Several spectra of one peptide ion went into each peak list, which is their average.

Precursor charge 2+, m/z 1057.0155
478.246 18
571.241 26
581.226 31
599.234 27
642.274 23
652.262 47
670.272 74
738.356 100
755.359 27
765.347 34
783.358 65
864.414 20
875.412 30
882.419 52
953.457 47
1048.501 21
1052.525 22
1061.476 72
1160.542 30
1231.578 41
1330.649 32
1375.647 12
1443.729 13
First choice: SGGFSYAIVAVGEHPYTETK (90%)
Chemical formula: C96H141N23O31 | Share of listed intensity explained: 98% | Bonds covered: 9 of 19
Ions assigned:
478.25 → y4
571.24 → a6
581.23 → b6-H2O
599.23 → b6
642.27 → a7
652.26 → b7-H2O
670.27 → b7
738.36 → y6
755.36 → a8
765.35 → b8-H2O
783.36 → b8
864.41 → b9-H2O
875.41 → y7
882.42 → b9
953.46 → b10
1052.53 → b11
1061.48 → y9
1160.54 → y10
1231.58 → y11
1330.65 → y12
1375.65 → b14
1443.73 → y13

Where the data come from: Taxon: Zea mays. Fragmentation = CID.